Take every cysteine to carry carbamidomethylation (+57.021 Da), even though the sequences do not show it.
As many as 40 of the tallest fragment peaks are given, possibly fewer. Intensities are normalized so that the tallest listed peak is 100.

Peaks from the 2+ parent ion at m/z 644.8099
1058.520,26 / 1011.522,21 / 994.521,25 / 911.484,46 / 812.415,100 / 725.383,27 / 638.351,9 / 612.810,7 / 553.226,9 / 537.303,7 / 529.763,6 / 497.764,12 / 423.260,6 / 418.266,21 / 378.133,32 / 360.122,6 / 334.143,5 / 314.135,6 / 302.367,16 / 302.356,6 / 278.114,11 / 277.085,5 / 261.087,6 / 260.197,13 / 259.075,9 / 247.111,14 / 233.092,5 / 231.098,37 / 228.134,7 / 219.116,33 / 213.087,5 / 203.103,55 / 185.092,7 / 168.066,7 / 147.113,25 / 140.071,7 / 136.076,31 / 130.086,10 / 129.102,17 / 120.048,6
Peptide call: TEM(+15.99)VSSTNYIK
Estimated probability: 99%
Modified residues: oxidation on M3
Chemical formula: C54H89N13O21S
Monoisotopic mass: 1287.6017 Da
Mass error: +2.8 ppm
Backbone bonds with an ion: 9 of 10
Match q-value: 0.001
Neutral mass: 1287.605 Da
What each peak is: [(147.113, "y1"), (260.197, "y2"), (423.260, "y3"), (537.303, "y4"), (638.351, "y5"), (725.383, "y6"), (812.415, "y7"), (911.484, "y8"), (1058.520, "y9"), (529.763, "y9++"), (231.098, "b2"), (378.133, "b3"), (129.102, "y1-H2O"), (130.086, "y1-NH3"), (994.521, "y9-CH4SO"), (497.764, "y9-CH4SO++"), (213.087, "b2-H2O"), (314.135, "b3-CH4SO"), (360.122, "b3-H2O"), (203.103, "a2"), (612.810, "p-CH4SO++"), (219.116, "int. M(+15.99)V-CO"), (247.111, "int. M(+15.99)V"), (259.075, "int. EM(+15.99)-H2O"), (277.085, "int. EM(+15.99)"), (278.114, "int. NY"), (334.143, "int. M(+15.99)VS"), (136.076, "imm. Y")]

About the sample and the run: Sample origin: Legionella pneumophila. The enzyme used for digestion was trypsin. Acquisition: HCD on Q Exactive.